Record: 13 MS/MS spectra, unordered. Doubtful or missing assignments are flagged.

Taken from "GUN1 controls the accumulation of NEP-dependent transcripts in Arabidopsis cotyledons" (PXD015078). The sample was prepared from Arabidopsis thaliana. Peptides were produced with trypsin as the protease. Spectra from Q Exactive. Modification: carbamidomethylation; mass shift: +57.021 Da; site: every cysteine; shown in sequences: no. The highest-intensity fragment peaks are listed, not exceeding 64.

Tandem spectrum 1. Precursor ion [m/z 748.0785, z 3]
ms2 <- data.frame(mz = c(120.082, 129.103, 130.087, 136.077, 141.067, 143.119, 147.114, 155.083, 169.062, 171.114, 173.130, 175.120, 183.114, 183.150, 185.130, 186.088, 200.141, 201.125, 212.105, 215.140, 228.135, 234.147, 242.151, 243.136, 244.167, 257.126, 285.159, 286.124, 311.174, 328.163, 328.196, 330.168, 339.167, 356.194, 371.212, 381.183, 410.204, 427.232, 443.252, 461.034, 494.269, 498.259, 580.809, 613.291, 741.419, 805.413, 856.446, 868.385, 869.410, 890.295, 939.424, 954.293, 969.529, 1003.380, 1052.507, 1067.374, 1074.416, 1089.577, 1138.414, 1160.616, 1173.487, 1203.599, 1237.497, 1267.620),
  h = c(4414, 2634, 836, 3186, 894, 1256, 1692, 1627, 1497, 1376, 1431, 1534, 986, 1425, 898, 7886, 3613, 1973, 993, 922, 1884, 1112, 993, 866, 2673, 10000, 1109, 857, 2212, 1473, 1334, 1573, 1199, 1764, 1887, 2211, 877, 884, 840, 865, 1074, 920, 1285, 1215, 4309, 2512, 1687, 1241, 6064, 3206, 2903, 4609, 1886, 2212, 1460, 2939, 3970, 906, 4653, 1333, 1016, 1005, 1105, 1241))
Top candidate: GPIVLHDQTQALLDPETGLPK
Confidence in the match: highly likely, 90%
Calculated monoisotopic mass: 2241.2005 Da; Explained intensity: 17%; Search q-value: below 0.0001; Precursor neutral mass: 2241.214 Da
Annotated peaks: 129.103 -> y1-H2O | 130.087 -> y1-NH3 | 147.114 -> y1 | 155.083 -> b2 | 244.167 -> y2 | 371.212 -> y7++ | 580.809 -> b11++ | 741.419 -> y7 | 856.446 -> y8 | 969.529 -> y9 | 1089.577 -> b10 | 1160.616 -> b11

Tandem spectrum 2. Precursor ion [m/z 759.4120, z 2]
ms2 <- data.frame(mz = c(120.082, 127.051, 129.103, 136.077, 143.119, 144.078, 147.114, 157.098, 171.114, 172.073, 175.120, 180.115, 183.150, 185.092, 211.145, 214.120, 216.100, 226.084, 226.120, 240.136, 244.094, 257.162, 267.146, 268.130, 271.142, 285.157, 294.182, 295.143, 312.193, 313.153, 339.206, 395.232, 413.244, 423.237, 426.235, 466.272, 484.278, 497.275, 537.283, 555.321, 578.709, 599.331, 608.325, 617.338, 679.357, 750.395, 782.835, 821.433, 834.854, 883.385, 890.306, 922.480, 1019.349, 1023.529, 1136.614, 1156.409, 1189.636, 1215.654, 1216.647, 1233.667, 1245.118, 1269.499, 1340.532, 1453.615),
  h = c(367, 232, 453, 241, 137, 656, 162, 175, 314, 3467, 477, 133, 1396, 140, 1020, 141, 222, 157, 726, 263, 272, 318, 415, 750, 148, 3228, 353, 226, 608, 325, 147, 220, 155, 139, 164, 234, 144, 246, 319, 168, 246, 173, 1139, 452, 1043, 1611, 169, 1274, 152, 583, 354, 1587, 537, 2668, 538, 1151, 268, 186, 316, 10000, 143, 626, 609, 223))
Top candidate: NGIPLTTAAAANFTR
Confidence in the match: almost certain, 99%
Calculated monoisotopic mass: 1516.7998 Da; Explained intensity: 78%; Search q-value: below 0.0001; Organism: Arabidopsis thaliana; Precursor neutral mass: 1516.809 Da
Annotated peaks: 120.082 -> imm F | 143.119 -> int GI-CO | 144.078 -> a2 | 171.114 -> int GI | 172.073 -> b2 | 175.120 -> y1 | 183.150 -> int IP-CO | 211.145 -> int IP | 214.120 -> int AAA | 257.162 -> a3 | 267.146 -> b3-H2O | 268.130 -> b3-NH3 | 285.157 -> b3 | 294.182 -> int PLT-H2O | 312.193 -> int PLT | 413.244 -> int PLTT | 423.237 -> y3 | 484.278 -> int PLTTA | 537.283 -> y4 | 555.321 -> int PLTTAA | 608.325 -> y5 | 617.338 -> y12++ | 679.357 -> y6 | 750.395 -> y7 | 821.433 -> y8 | 922.480 -> y9 | 1023.529 -> y10 | 1136.614 -> y11 | 1215.654 -> y12-H2O | 1216.647 -> y12-NH3 | 1233.667 -> y12

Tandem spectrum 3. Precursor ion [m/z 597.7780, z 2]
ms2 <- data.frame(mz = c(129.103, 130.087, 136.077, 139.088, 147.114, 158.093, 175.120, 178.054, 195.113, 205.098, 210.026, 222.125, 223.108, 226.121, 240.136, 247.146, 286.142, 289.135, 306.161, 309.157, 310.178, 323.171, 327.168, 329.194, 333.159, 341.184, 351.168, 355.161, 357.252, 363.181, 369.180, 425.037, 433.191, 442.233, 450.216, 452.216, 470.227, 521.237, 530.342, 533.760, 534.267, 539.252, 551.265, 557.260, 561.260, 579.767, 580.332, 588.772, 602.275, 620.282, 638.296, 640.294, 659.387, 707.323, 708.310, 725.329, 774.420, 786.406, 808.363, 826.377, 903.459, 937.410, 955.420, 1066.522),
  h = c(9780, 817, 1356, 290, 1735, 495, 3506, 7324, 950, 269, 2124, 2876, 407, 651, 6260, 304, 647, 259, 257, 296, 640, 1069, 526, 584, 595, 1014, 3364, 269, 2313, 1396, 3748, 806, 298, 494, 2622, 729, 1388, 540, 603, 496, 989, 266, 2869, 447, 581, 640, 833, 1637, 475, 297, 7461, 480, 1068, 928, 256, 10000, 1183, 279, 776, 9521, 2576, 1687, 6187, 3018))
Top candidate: [Gln->pyro-Glu]-QKETSSTSGMR
Confidence in the match: almost certain, 99%
Calculated monoisotopic mass: 1193.5347 Da; Explained intensity: 60%; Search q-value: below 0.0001; Precursor neutral mass: 1193.541 Da
Annotated peaks: 158.093 -> y1-NH3 | 175.120 -> y1 | 222.125 -> b2-H2O | 223.108 -> b2-NH3 | 240.136 -> b2 | 289.135 -> y2-NH3 | 306.161 -> y2 | 341.184 -> a3 | 351.168 -> b3-H2O | 363.181 -> y3 | 369.180 -> b3 | 433.191 -> y4-NH3 | 442.233 -> a4 | 450.216 -> y4 | 452.216 -> b4-H2O | 470.227 -> b4 | 539.252 -> b5-H2O | 551.265 -> y5 | 557.260 -> b5 | 588.772 -> parent-H2O++ | 620.282 -> y6-H2O | 638.296 -> y6 | 707.323 -> y7-H2O | 725.329 -> y7 | 808.363 -> y8-H2O | 826.377 -> y8 | 937.410 -> y9-H2O | 955.420 -> y9

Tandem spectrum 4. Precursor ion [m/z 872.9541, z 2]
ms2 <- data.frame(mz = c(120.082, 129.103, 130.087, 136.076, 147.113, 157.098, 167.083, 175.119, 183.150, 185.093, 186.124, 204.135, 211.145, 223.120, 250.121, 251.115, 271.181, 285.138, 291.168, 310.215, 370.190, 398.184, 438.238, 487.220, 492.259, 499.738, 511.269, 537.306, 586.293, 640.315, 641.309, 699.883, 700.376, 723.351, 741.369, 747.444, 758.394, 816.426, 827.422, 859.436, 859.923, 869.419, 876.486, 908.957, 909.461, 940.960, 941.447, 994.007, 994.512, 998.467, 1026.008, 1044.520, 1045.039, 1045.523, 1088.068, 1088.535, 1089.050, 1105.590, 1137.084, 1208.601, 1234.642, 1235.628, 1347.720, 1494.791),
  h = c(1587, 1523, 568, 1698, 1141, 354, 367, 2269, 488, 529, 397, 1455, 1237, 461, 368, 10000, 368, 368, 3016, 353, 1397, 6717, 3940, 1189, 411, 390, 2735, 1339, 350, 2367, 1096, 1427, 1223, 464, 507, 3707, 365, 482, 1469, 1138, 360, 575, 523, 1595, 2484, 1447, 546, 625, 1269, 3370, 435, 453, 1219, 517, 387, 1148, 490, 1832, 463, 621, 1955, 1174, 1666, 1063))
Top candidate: [Acetyl]-AHFLETQEPLVFSGK
Confidence in the match: almost certain, 99%
Calculated monoisotopic mass: 1743.8832 Da; Explained intensity: 67%; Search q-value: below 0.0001; Precursor neutral mass: 1743.894 Da
Annotated peaks: 120.082 -> imm F | 129.103 -> y1-H2O | 130.087 -> y1-NH3 | 147.113 -> y1 | 183.150 -> int PL-CO | 186.124 -> y2-H2O | 204.135 -> y2 | 211.145 -> int PL | 223.120 -> a2 | 251.115 -> b2 | 285.138 -> int HF | 291.168 -> y3 | 310.215 -> int PLV | 370.190 -> a3 | 398.184 -> b3 | 438.238 -> y4 | 499.738 -> b8++ | 511.269 -> b4 | 537.306 -> y5 | 640.315 -> b5 | 723.351 -> b6-H2O | 741.369 -> b6 | 747.444 -> y7 | 816.426 -> y14++ | 869.419 -> b7 | 876.486 -> y8 | 998.467 -> b8 | 1105.590 -> y10 | 1208.601 -> b10 | 1234.642 -> y11 | 1347.720 -> y12 | 1494.791 -> y13

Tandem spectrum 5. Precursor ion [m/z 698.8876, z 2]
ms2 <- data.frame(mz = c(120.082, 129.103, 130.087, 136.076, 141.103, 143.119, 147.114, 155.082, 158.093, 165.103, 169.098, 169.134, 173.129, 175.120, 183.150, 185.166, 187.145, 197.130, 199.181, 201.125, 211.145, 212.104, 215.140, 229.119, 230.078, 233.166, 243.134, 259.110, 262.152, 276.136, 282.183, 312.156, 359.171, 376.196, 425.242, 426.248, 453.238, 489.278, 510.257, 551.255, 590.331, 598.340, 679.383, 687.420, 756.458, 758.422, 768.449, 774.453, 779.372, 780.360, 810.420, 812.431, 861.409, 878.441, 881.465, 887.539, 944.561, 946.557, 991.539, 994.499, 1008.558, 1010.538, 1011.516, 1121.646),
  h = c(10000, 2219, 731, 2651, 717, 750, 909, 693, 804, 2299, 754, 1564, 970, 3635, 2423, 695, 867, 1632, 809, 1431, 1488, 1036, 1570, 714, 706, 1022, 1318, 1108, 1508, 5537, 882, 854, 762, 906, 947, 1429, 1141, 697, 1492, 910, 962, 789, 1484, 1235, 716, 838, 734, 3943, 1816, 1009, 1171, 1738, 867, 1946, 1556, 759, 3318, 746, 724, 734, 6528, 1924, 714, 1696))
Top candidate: FQLPVYVEVFR
Confidence in the match: highly likely, 90%
Calculated monoisotopic mass: 1395.7551 Da; Explained intensity: 34%; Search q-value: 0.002; Precursor neutral mass: 1395.761 Da
Annotated peaks: 120.082 -> imm F | 136.076 -> imm Y | 158.093 -> y1-NH3 | 175.120 -> y1 | 259.110 -> b2-NH3 | 276.136 -> b2 | 812.431 -> y6 | 991.539 -> y8-NH3 | 1008.558 -> y8 | 1121.646 -> y9

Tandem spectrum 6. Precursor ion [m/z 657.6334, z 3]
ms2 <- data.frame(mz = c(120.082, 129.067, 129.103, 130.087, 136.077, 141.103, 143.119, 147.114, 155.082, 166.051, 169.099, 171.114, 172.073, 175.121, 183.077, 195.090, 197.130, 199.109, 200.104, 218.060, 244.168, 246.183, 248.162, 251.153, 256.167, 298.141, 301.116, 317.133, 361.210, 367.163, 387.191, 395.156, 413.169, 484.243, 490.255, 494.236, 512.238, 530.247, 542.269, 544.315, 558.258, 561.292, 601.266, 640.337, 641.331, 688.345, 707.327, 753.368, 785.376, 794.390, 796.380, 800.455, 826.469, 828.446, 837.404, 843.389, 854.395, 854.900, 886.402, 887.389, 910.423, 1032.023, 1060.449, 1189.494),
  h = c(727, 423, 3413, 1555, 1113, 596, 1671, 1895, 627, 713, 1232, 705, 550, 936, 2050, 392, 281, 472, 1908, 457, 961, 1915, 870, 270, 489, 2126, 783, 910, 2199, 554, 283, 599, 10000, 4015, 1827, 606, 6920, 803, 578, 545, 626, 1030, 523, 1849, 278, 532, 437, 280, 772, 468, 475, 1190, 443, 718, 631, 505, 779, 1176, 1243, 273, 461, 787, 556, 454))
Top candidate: AQSDNMTDKWHVYM[Oxidation]TK
Confidence in the match: about even, 50%
Next best: AQSDNM[Oxidation]TDKWHVYMTK (less likely, 35%)
Precursor neutral mass: 1969.878 Da
Annotated peaks (first sequence): 129.103 -> y1-H2O | 130.087 -> y1-NH3 | 136.077 -> imm Y | 147.114 -> y1 | 183.077 -> b2-NH3 | 200.104 -> b2 | 248.162 -> y2 | 558.258 -> y4 | 707.327 -> b12++ | 753.368 -> y12-CH4SO++ | 785.376 -> y12++ | 794.390 -> y6 | 854.395 -> y14-CH4SO++ | 854.900 -> y14-CH4SO++ isotope | 886.402 -> y14++

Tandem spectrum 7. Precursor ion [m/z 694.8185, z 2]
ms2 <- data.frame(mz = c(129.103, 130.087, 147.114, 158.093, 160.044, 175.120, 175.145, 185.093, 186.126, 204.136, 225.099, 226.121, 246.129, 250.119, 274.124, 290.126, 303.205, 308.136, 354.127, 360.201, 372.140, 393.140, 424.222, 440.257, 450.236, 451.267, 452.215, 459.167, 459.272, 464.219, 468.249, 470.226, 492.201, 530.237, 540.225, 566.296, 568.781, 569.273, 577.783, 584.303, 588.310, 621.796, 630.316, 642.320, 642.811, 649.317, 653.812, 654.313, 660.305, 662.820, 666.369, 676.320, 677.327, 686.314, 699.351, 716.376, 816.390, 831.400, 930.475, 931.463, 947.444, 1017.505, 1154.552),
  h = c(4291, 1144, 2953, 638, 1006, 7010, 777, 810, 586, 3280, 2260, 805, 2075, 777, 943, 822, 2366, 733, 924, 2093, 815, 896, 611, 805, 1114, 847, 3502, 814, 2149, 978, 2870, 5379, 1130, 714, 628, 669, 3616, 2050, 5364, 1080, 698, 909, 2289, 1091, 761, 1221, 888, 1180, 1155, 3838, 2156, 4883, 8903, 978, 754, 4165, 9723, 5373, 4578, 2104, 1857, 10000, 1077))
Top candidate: M[Oxidation]SHSVDQEVGQR
Confidence in the match: almost certain, 99%
Calculated monoisotopic mass: 1387.6150 Da; Explained intensity: 41%; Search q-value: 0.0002; Precursor neutral mass: 1387.622 Da
Annotated peaks: 158.093 -> y1-NH3 | 175.120 -> y1 | 308.136 -> b3-CH4SO | 354.127 -> b3-H2O | 360.201 -> y3 | 372.140 -> b3 | 459.167 -> b4 | 459.272 -> y4 | 540.225 -> b5-H2O | 568.781 -> y10-H2O++ | 569.273 -> y10-NH3++ | 577.783 -> y10++ | 588.310 -> y5 | 662.820 -> parent-CH4SO++ | 686.314 -> parent-NH3++ | 699.351 -> y6-NH3 | 716.376 -> y6 | 831.400 -> y7 | 930.475 -> y8 | 1017.505 -> y9 | 1154.552 -> y10

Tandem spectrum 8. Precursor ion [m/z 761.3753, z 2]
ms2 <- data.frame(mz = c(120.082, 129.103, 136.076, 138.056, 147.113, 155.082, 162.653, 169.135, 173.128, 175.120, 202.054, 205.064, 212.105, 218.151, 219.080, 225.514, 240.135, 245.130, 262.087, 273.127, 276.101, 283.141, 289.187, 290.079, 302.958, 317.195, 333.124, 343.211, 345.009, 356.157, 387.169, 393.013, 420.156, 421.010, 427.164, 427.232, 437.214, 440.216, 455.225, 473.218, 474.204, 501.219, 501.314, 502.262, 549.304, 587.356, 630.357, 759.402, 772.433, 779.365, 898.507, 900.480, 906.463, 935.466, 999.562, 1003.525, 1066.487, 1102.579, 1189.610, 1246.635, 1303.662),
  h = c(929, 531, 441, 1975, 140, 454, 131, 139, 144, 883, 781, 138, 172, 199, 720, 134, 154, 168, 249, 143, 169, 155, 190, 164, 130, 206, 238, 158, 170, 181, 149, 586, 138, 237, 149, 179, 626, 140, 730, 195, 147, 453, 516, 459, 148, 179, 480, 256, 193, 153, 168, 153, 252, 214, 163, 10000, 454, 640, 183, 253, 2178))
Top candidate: AM[Oxidation]GGSVPFEEALAAR
Confidence in the match: almost certain, 99%
Calculated monoisotopic mass: 1520.7293 Da; Explained intensity: 68%; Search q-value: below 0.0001; Precursor neutral mass: 1520.736 Da
Annotated peaks: 120.082 -> imm F | 155.082 -> b2-CH4SO | 175.120 -> y1 | 205.064 -> int M[Oxidation]G | 212.105 -> b3-CH4SO | 219.080 -> b2 | 245.130 -> int PF | 262.087 -> int M[Oxidation]GG | 276.101 -> b3 | 317.195 -> y3 | 333.124 -> b4 | 356.157 -> b5-CH4SO | 420.156 -> b5 | 455.225 -> b6-CH4SO | 501.219 -> b6-H2O | 501.314 -> y5 | 502.262 -> y9++ | 630.357 -> y6 | 759.402 -> y7 | 906.463 -> y8 | 1003.525 -> y9 | 1102.579 -> y10 | 1189.610 -> y11 | 1246.635 -> y12 | 1303.662 -> y13

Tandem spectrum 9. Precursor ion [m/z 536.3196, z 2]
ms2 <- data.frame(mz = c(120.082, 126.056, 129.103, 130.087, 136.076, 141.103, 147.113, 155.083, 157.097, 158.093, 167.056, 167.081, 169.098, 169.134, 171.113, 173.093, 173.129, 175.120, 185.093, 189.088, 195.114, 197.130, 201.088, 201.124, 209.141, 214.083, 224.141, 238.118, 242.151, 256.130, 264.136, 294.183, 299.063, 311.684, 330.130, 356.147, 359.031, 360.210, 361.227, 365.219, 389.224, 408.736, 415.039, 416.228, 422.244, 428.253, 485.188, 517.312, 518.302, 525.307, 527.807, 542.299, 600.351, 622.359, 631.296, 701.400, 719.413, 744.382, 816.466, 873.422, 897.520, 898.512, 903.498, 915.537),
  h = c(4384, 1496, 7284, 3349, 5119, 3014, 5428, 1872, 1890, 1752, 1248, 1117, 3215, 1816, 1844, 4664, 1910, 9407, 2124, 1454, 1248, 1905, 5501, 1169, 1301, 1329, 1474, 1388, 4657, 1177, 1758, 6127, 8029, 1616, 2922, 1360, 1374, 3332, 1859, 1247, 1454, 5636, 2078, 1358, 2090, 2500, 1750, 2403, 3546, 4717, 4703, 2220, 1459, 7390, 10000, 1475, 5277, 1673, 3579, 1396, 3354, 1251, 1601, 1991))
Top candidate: RVLVVTNDR
Confidence in the match: highly likely, 90%
Calculated monoisotopic mass: 1070.6196 Da; Explained intensity: 17%; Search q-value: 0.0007; Precursor neutral mass: 1070.625 Da
Annotated peaks: 158.093 -> y1-NH3 | 175.120 -> y1 | 408.736 -> y7++ | 527.807 -> parent-NH3++ | 816.466 -> y7 | 897.520 -> b8 | 898.512 -> y8-NH3 | 915.537 -> y8

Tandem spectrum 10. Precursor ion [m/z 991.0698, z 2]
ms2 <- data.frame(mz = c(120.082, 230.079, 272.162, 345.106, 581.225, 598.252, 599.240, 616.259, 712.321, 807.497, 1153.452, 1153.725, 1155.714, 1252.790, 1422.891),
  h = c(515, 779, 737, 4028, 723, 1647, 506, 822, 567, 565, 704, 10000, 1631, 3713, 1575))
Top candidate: DNDLTGIVPPTLLTLASLK
Confidence in the match: highly likely, 90%
Calculated monoisotopic mass: 1980.1143 Da; Explained intensity: 85%; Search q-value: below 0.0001; Precursor neutral mass: 1980.125 Da
Annotated peaks: 230.079 -> b2 | 272.162 -> int LTG | 345.106 -> b3 | 598.252 -> b6-H2O | 599.240 -> b6-NH3 | 616.259 -> b6 | 712.321 -> b7-NH3 | 1153.725 -> y11 | 1252.790 -> y12 | 1422.891 -> y14

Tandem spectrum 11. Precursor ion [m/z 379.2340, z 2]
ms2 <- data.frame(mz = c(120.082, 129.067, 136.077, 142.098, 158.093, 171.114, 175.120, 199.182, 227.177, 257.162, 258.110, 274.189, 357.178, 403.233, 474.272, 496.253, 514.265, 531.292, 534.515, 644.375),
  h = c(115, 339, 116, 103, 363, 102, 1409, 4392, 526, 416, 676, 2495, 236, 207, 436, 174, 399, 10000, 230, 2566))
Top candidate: LLGAEVR
Confidence in the match: almost certain, 99%
Calculated monoisotopic mass: 756.4494 Da; Explained intensity: 97%; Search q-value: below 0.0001; Precursor neutral mass: 756.453 Da
Annotated peaks: 129.067 -> int GA | 158.093 -> y1-NH3 | 171.114 -> int LG | 175.120 -> y1 | 199.182 -> a2 | 227.177 -> b2 | 257.162 -> y2-NH3 | 258.110 -> int GAE | 274.189 -> y2 | 357.178 -> int GAEV | 403.233 -> y3 | 474.272 -> y4 | 514.265 -> y5-NH3 | 531.292 -> y5 | 644.375 -> y6

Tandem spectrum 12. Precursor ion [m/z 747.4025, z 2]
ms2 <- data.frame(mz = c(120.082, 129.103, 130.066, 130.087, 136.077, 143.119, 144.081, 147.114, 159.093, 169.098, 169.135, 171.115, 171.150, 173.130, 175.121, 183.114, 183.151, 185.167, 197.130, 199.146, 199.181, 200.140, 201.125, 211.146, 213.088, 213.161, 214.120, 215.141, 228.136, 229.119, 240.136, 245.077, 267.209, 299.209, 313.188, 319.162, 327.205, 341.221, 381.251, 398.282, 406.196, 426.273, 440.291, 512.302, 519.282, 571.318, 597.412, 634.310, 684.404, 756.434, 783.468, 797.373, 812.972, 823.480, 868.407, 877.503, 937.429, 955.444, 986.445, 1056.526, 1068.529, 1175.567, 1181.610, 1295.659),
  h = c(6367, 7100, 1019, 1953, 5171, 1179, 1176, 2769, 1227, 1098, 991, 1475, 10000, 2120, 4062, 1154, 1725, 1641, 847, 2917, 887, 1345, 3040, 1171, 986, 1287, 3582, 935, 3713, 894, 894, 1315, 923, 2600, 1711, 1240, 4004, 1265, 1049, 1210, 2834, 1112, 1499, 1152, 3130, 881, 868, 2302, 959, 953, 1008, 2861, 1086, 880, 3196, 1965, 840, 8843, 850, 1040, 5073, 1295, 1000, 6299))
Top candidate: VVGGLLSAYDLSGDK
Confidence in the match: almost certain, 99%
Calculated monoisotopic mass: 1492.7773 Da; Explained intensity: 66%; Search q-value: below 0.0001; Precursor neutral mass: 1492.790 Da
Annotated peaks: 129.103 -> y1-H2O | 130.087 -> y1-NH3 | 136.077 -> imm Y | 143.119 -> int GL-CO | 147.114 -> y1 | 171.115 -> int GL | 171.150 -> a2 | 173.130 -> int LS-CO | 183.114 -> int LS-H2O | 199.146 -> b2 | 201.125 -> int LS | 214.120 -> int VGG | 228.136 -> int GGL | 229.119 -> int DL | 313.188 -> b4 | 319.162 -> y3 | 327.205 -> int VGGL | 341.221 -> int GGLL | 398.282 -> a5 | 406.196 -> y4 | 426.273 -> b5 | 519.282 -> y5 | 634.310 -> y6 | 797.373 -> y7 | 868.407 -> y8 | 937.429 -> y9-H2O | 955.444 -> y9 | 1068.529 -> y10 | 1181.610 -> y11 | 1295.659 -> y13

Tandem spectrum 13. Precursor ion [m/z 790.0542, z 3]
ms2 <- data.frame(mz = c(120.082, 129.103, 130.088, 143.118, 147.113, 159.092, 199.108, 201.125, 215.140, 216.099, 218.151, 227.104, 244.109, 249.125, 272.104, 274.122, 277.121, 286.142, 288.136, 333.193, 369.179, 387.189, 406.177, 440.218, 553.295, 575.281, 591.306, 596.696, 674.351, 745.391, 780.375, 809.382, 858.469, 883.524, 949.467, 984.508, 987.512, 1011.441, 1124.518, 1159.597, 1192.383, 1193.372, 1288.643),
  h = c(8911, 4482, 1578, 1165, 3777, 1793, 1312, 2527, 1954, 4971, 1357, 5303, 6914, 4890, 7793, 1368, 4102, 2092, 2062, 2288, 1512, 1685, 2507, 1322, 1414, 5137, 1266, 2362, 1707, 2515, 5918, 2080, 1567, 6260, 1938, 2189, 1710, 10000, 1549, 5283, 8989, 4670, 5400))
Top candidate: KDLGINDEVM[Oxidation]LLSDGNGEFTGK
Confidence in the match: about even, 60%
Precursor neutral mass: 2367.141 Da
Annotated peaks: 120.082 -> imm F | 129.103 -> y1-H2O | 130.088 -> y1-NH3 | 147.113 -> y1 | 199.108 -> b4-NH3++ | 227.104 -> b2-NH3 | 286.142 -> int DLG | 780.375 -> b14++ | 809.382 -> y8 | 984.508 -> b9 | 1011.441 -> y10 | 1124.518 -> y11